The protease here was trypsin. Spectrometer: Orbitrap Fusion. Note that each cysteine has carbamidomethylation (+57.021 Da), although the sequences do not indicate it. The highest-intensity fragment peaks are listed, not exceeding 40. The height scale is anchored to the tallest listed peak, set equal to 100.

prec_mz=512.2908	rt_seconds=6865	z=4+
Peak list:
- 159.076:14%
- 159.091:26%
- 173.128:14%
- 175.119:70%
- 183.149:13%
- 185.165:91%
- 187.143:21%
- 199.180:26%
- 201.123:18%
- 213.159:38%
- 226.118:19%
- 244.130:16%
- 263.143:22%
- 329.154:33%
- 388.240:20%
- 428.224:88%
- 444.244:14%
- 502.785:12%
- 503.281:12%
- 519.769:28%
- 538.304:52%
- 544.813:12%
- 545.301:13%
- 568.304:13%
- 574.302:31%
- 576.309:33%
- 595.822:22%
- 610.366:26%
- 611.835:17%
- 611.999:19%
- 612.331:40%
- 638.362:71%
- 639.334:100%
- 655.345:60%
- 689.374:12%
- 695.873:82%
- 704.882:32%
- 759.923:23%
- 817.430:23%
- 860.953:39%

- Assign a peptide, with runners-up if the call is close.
  1) VLISDKLSDAAVQIFRDR: secure

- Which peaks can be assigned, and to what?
  - internal IS-CO, 173.128
- y_1, 175.119
- a_2, 185.165
- internal IS, 201.123
- b_2, 213.159
- internal DK, 244.130
- internal ISDK, 444.244
- y_8(2+), 502.785
- y_9(2+), 538.304
- y_15(3+), 574.302
- y_10(2+), 595.822
- y_16(3+), 611.999
- y_16(3+) isotope, 612.331
- y_11(2+), 639.334
- y_5-NH3, 689.374
- y_12(2+), 695.873
- y_13(2+), 759.923
- y_14(2+), 817.430
- y_15(2+), 860.953